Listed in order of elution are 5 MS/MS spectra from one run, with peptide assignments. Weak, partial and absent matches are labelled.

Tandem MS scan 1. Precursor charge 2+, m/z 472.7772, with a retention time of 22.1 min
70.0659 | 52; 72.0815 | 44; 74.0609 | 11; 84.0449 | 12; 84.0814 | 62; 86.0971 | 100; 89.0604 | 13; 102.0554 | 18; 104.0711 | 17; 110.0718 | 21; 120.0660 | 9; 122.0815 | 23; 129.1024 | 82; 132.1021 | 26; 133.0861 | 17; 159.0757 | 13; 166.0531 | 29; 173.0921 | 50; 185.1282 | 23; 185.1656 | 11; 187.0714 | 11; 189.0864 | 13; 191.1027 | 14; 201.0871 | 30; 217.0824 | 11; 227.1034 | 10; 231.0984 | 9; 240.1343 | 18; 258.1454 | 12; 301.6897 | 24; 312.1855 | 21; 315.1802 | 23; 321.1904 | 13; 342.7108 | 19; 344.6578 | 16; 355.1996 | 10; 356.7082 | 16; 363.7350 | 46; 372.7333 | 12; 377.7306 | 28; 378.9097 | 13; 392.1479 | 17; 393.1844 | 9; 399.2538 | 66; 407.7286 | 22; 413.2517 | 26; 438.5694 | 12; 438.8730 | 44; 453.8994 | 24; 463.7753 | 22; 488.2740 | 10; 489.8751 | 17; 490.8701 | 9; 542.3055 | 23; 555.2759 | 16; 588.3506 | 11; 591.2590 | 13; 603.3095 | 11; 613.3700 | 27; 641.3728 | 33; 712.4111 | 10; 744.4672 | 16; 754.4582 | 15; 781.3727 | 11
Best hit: AEKKPTSAL (30%); REGAKVIAT (20%); another sequence or form (50%)
Ion assignments, assuming the first:
70.0659 | 52 [imm. P]; 72.0815 | 44 [?]; 74.0609 | 11 [imm. T]; 84.0449 | 12 [imm. E-H2O]; 84.0814 | 62 [imm. K-NH3]; 86.0971 | 100 [imm. L/I]; 89.0604 | 13 [?]; 102.0554 | 18 [imm. E]; 104.0711 | 17 [?]; 110.0718 | 21 [?]; 120.0660 | 9 [?]; 122.0815 | 23 [?]; 129.1024 | 82 [?]; 132.1021 | 26 [y1]; 133.0861 | 17 [?]; 159.0757 | 13 [?]; 166.0531 | 29 [?]; 173.0921 | 50 [a2]; 185.1282 | 23 [y2-H2O]; 185.1656 | 11 [?]; 187.0714 | 11 [?]; 189.0864 | 13 [?]; 191.1027 | 14 [?]; 201.0871 | 30 [b2]; 217.0824 | 11 [?]; 227.1034 | 10 [?]; 231.0984 | 9 [?]; 240.1343 | 18 [?]; 258.1454 | 12 [?]; 301.6897 | 24 [?]; 312.1855 | 21 [?]; 315.1802 | 23 [?]; 321.1904 | 13 [?]; 342.7108 | 19 [?]; 344.6578 | 16 [?]; 355.1996 | 10 [?]; 356.7082 | 16 [?]; 363.7350 | 46 [y7-H2O²⁺]; 372.7333 | 12 [y7²⁺]; 377.7306 | 28 [?]; 378.9097 | 13 [?]; 392.1479 | 17 [?]; 393.1844 | 9 [?]; 399.2538 | 66 [?]; 407.7286 | 22 [?]; 413.2517 | 26 [?]; 438.5694 | 12 [?]; 438.8730 | 44 [?]; 453.8994 | 24 [?]; 463.7753 | 22 [p-H2O²⁺]; 488.2740 | 10 [y5]; 489.8751 | 17 [?]; 490.8701 | 9 [?]; 542.3055 | 23 [?]; 555.2759 | 16 [?]; 588.3506 | 11 [?]; 591.2590 | 13 [?]; 603.3095 | 11 [?]; 613.3700 | 27 [?]; 641.3728 | 33 [?]; 712.4111 | 10 [?]; 744.4672 | 16 [y7]; 754.4582 | 15 [?]; 781.3727 | 11 [?]
Likely interfering peptide: KEPEAPEM(ox), 2+, precursor 473.71. Ions: 166.0531: y1, 258.1454: b2, 355.1996: b3, 392.1479: y3, 555.2759: b5, 781.3727: b7

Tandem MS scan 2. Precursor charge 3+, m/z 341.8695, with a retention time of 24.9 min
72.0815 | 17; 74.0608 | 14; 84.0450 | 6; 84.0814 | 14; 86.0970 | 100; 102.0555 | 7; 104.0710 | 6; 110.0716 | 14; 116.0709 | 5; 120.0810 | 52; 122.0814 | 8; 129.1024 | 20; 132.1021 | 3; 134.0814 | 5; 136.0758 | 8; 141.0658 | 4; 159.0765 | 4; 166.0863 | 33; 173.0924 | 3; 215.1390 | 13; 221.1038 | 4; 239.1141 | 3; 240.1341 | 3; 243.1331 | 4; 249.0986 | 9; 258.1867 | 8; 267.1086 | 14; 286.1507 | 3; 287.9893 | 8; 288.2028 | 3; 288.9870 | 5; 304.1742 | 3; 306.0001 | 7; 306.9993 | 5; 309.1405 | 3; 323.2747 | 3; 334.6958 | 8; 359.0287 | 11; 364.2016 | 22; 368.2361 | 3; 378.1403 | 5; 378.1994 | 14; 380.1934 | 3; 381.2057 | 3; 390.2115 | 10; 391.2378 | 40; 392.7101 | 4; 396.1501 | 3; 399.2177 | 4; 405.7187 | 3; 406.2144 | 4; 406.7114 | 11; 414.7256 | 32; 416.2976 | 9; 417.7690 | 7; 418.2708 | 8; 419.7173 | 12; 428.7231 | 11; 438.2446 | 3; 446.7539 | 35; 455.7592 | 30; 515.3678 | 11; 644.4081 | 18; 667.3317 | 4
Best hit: LEHEVKRL (99%)
Precursor mass error: -0.6 ppm | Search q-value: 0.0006 | Protein's organism: Homo sapiens | Stretches of unproven order: none
Ion assignments:
72.0815 | 17 [imm. V]; 74.0608 | 14 [?]; 84.0450 | 6 [imm. E-H2O]; 84.0814 | 14 [imm. K-NH3]; 86.0970 | 100 [imm. L/I]; 102.0555 | 7 [imm. E]; 104.0710 | 6 [?]; 110.0716 | 14 [imm. H]; 116.0709 | 5 [?]; 120.0810 | 52 [?]; 122.0814 | 8 [?]; 129.1024 | 20 [?]; 132.1021 | 3 [y1]; 134.0814 | 5 [?]; 136.0758 | 8 [?]; 141.0658 | 4 [?]; 159.0765 | 4 [?]; 166.0863 | 33 [?]; 173.0924 | 3 [?]; 215.1390 | 13 [a2]; 221.1038 | 4 [?]; 239.1141 | 3 [internal EH-CO]; 240.1341 | 3 [?]; 243.1331 | 4 [b2]; 249.0986 | 9 [internal EH-H2O]; 258.1867 | 8 [y4²⁺]; 267.1086 | 14 [internal EH]; 286.1507 | 3 [?]; 287.9893 | 8 [?]; 288.2028 | 3 [y2]; 288.9870 | 5 [?]; 304.1742 | 3 [y7³⁺]; 306.0001 | 7 [?]; 306.9993 | 5 [?]; 309.1405 | 3 [?]; 323.2747 | 3 [?]; 334.6958 | 8 [?]; 359.0287 | 11 [?]; 364.2016 | 22 [?]; 368.2361 | 3 [?]; 378.1403 | 5 [internal EHE-H2O]; 378.1994 | 14 [?]; 380.1934 | 3 [b3]; 381.2057 | 3 [?]; 390.2115 | 10 [?]; 391.2378 | 40 [y6²⁺]; 392.7101 | 4 [?]; 396.1501 | 3 [internal EHE]; 399.2177 | 4 [?]; 405.7187 | 3 [?]; 406.2144 | 4 [?]; 406.7114 | 11 [?]; 414.7256 | 32 [?]; 416.2976 | 9 [y3]; 417.7690 | 7 [?]; 418.2708 | 8 [?]; 419.7173 | 12 [?]; 428.7231 | 11 [?]; 438.2446 | 3 [b7-NH3²⁺]; 446.7539 | 35 [b7²⁺]; 455.7592 | 30 [y7²⁺]; 515.3678 | 11 [y4]; 644.4081 | 18 [y5]; 667.3317 | 4 [?]

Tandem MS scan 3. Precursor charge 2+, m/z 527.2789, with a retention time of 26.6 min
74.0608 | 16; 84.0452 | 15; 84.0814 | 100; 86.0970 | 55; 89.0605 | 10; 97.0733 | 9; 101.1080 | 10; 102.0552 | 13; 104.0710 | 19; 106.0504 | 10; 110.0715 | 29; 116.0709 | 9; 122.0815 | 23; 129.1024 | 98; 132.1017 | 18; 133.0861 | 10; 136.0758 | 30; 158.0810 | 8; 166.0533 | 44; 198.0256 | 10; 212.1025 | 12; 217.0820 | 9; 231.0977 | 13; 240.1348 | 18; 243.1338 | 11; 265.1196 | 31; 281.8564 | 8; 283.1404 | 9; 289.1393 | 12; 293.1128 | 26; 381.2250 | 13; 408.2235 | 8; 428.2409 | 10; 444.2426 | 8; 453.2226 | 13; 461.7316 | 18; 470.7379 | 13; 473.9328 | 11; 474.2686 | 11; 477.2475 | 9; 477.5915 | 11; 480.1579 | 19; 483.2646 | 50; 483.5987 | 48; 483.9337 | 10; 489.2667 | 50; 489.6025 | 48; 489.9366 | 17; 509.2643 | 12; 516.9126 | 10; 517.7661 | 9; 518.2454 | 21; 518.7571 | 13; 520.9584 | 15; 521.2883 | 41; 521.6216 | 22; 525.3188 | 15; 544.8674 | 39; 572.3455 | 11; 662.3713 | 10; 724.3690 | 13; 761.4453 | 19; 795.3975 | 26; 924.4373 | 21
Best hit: YEVHHQKL (90%)
Precursor mass error: +2.8 ppm | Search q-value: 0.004 | Protein's organism: Homo sapiens | Stretches of unproven order: Y1-E2, H5-K7
Ion assignments:
74.0608 | 16 [?]; 84.0452 | 15 [imm. E-H2O]; 84.0814 | 100 [imm. K-NH3]; 86.0970 | 55 [imm. L/I]; 89.0605 | 10 [?]; 97.0733 | 9 [?]; 101.1080 | 10 [imm. K]; 102.0552 | 13 [imm. E]; 104.0710 | 19 [?]; 106.0504 | 10 [?]; 110.0715 | 29 [imm. H]; 116.0709 | 9 [?]; 122.0815 | 23 [?]; 129.1024 | 98 [?]; 132.1017 | 18 [y1]; 133.0861 | 10 [?]; 136.0758 | 30 [imm. Y]; 158.0810 | 8 [?]; 166.0533 | 44 [?]; 198.0256 | 10 [?]; 212.1025 | 12 [?]; 217.0820 | 9 [?]; 231.0977 | 13 [?]; 240.1348 | 18 [?]; 243.1338 | 11 [?]; 265.1196 | 31 [b4²⁺]; 281.8564 | 8 [?]; 283.1404 | 9 [?]; 289.1393 | 12 [?]; 293.1128 | 26 [b2]; 381.2250 | 13 [y6²⁺]; 408.2235 | 8 [?]; 428.2409 | 10 [?]; 444.2426 | 8 [?]; 453.2226 | 13 [b7-NH3²⁺]; 461.7316 | 18 [b7²⁺]; 470.7379 | 13 [?]; 473.9328 | 11 [?]; 474.2686 | 11 [?]; 477.2475 | 9 [?]; 477.5915 | 11 [?]; 480.1579 | 19 [?]; 483.2646 | 50 [?]; 483.5987 | 48 [?]; 483.9337 | 10 [?]; 489.2667 | 50 [?]; 489.6025 | 48 [?]; 489.9366 | 17 [?]; 509.2643 | 12 [?]; 516.9126 | 10 [?]; 517.7661 | 9 [?]; 518.2454 | 21 [?]; 518.7571 | 13 [p-NH3²⁺]; 520.9584 | 15 [?]; 521.2883 | 41 [?]; 521.6216 | 22 [?]; 525.3188 | 15 [y4]; 544.8674 | 39 [?]; 572.3455 | 11 [?]; 662.3713 | 10 [y5]; 724.3690 | 13 [?]; 761.4453 | 19 [y6]; 795.3975 | 26 [?]; 924.4373 | 21 [?]

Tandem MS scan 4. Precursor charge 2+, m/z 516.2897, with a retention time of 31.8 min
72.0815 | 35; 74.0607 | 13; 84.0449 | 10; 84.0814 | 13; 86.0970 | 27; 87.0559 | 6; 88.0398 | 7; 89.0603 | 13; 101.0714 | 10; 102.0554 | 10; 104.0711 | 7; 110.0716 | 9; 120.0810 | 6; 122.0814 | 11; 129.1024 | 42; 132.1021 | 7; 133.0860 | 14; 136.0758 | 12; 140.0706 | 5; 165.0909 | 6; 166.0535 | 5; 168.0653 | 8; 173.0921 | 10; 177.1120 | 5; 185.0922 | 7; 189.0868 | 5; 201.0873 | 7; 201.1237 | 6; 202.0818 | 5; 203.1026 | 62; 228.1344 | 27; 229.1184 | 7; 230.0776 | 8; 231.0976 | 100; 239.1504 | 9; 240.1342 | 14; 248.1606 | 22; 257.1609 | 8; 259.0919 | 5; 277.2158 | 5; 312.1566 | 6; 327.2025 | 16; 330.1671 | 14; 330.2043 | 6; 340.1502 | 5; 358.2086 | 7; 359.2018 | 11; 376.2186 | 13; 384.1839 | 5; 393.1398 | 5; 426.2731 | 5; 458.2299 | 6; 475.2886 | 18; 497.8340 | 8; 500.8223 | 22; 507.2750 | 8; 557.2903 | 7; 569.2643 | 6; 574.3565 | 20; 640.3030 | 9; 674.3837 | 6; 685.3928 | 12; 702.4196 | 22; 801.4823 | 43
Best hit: TEVQVVQKT (99%)
Precursor mass error: -1.0 ppm | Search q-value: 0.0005 | Protein's organism: Homo sapiens | Stretches of unproven order: T1-E2, K8-T9
Ion assignments:
72.0815 | 35 [imm. V]; 74.0607 | 13 [a1]; 84.0449 | 10 [imm. E-H2O]; 84.0814 | 13 [imm. K-NH3]; 86.0970 | 27 [?]; 87.0559 | 6 [?]; 88.0398 | 7 [?]; 89.0603 | 13 [?]; 101.0714 | 10 [imm. Q]; 102.0554 | 10 [y1-H2O]; 104.0711 | 7 [?]; 110.0716 | 9 [?]; 120.0810 | 6 [?]; 122.0814 | 11 [?]; 129.1024 | 42 [?]; 132.1021 | 7 [?]; 133.0860 | 14 [?]; 136.0758 | 12 [?]; 140.0706 | 5 [?]; 165.0909 | 6 [?]; 166.0535 | 5 [?]; 168.0653 | 8 [?]; 173.0921 | 10 [?]; 177.1120 | 5 [?]; 185.0922 | 7 [?]; 189.0868 | 5 [?]; 201.0873 | 7 [?]; 201.1237 | 6 [internal EV-CO]; 202.0818 | 5 [?]; 203.1026 | 62 [a2]; 228.1344 | 27 [internal VQ]; 229.1184 | 7 [internal EV]; 230.0776 | 8 [?]; 231.0976 | 100 [b2]; 239.1504 | 9 [?]; 240.1342 | 14 [?]; 248.1606 | 22 [y2]; 257.1609 | 8 [internal QK]; 259.0919 | 5 [?]; 277.2158 | 5 [?]; 312.1566 | 6 [b3-H2O]; 327.2025 | 16 [internal VQV]; 330.1671 | 14 [b3]; 330.2043 | 6 [?]; 340.1502 | 5 [?]; 358.2086 | 7 [y3-H2O]; 359.2018 | 11 [?]; 376.2186 | 13 [y3]; 384.1839 | 5 [?]; 393.1398 | 5 [?]; 426.2731 | 5 [internal VQVV]; 458.2299 | 6 [b4]; 475.2886 | 18 [y4]; 497.8340 | 8 [?]; 500.8223 | 22 [?]; 507.2750 | 8 [?]; 557.2903 | 7 [b5]; 569.2643 | 6 [?]; 574.3565 | 20 [y5]; 640.3030 | 9 [?]; 674.3837 | 6 [?]; 685.3928 | 12 [y6-NH3]; 702.4196 | 22 [y6]; 801.4823 | 43 [y7]

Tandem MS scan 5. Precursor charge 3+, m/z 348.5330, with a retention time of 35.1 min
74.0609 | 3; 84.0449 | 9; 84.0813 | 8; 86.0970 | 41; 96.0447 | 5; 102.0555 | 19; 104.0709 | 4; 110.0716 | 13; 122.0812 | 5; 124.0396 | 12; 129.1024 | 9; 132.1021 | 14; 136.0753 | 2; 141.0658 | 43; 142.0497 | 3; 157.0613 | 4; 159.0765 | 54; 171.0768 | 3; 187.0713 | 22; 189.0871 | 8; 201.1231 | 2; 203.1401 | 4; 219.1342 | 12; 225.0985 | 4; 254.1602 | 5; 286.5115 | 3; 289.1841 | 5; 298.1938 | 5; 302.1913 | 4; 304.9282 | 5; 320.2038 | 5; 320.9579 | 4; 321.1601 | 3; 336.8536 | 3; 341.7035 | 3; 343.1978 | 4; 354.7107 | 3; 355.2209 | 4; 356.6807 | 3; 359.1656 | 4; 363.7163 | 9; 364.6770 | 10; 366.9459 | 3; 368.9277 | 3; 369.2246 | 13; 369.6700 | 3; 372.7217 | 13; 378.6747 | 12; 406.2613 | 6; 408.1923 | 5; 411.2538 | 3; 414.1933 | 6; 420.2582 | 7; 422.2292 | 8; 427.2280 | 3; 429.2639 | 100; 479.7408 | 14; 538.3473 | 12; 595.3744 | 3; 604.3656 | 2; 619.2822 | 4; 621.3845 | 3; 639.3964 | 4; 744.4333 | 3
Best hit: GEPRVGKTSL (90%)
Precursor mass error: +0.1 ppm | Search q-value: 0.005 | Protein's organism: Homo sapiens | Stretches of unproven order: G1-E2, V5-T8
Ion assignments:
74.0609 | 3 [imm. T]; 84.0449 | 9 [imm. E-H2O]; 84.0813 | 8 [imm. K-NH3]; 86.0970 | 41 [imm. L/I]; 96.0447 | 5 [?]; 102.0555 | 19 [imm. E]; 104.0709 | 4 [?]; 110.0716 | 13 [?]; 122.0812 | 5 [?]; 124.0396 | 12 [?]; 129.1024 | 9 [?]; 132.1021 | 14 [y1]; 136.0753 | 2 [?]; 141.0658 | 43 [?]; 142.0497 | 3 [?]; 157.0613 | 4 [?]; 159.0765 | 54 [a2]; 171.0768 | 3 [internal TS-H2O]; 187.0713 | 22 [b2]; 189.0871 | 8 [internal TS]; 201.1231 | 2 [y2-H2O]; 203.1401 | 4 [?]; 219.1342 | 12 [y2]; 225.0985 | 4 [?]; 254.1602 | 5 [y7³⁺]; 286.5115 | 3 [y8³⁺]; 289.1841 | 5 [?]; 298.1938 | 5 [?]; 302.1913 | 4 [?]; 304.9282 | 5 [?]; 320.2038 | 5 [?]; 320.9579 | 4 [?]; 321.1601 | 3 [?]; 336.8536 | 3 [?]; 341.7035 | 3 [?]; 343.1978 | 4 [?]; 354.7107 | 3 [?]; 355.2209 | 4 [?]; 356.6807 | 3 [?]; 359.1656 | 4 [?]; 363.7163 | 9 [?]; 364.6770 | 10 [?]; 366.9459 | 3 [?]; 368.9277 | 3 [?]; 369.2246 | 13 [?]; 369.6700 | 3 [?]; 372.7217 | 13 [?]; 378.6747 | 12 [?]; 406.2613 | 6 [?]; 408.1923 | 5 [?]; 411.2538 | 3 [?]; 414.1933 | 6 [?]; 420.2582 | 7 [y8-H2O²⁺]; 422.2292 | 8 [?]; 427.2280 | 3 [?]; 429.2639 | 100 [y8²⁺]; 479.7408 | 14 [?]; 538.3473 | 12 [internal PRVGK]; 595.3744 | 3 [?]; 604.3656 | 2 [y6]; 619.2822 | 4 [?]; 621.3845 | 3 [?]; 639.3964 | 4 [internal PRVGKT]; 744.4333 | 3 [?]

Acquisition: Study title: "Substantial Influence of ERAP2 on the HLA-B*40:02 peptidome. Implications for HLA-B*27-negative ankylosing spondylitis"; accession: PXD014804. Taxonomy: Homo sapiens. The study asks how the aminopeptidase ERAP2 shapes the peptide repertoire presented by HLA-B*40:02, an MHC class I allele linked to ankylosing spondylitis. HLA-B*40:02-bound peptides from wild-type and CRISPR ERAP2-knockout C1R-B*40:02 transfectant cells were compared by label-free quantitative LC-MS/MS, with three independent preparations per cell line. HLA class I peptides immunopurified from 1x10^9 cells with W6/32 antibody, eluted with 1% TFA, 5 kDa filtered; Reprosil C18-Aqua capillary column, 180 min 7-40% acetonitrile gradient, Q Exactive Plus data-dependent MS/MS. The sample: strain: HMy2.C1R transfected with HLA-B*40:02; material: B lymphoblastoid cells; extract: HLA class I-bound peptides (W6/32 immunoaffinity, acid elution). Protease digestion: not performed. Fragment ions were generated by HCD.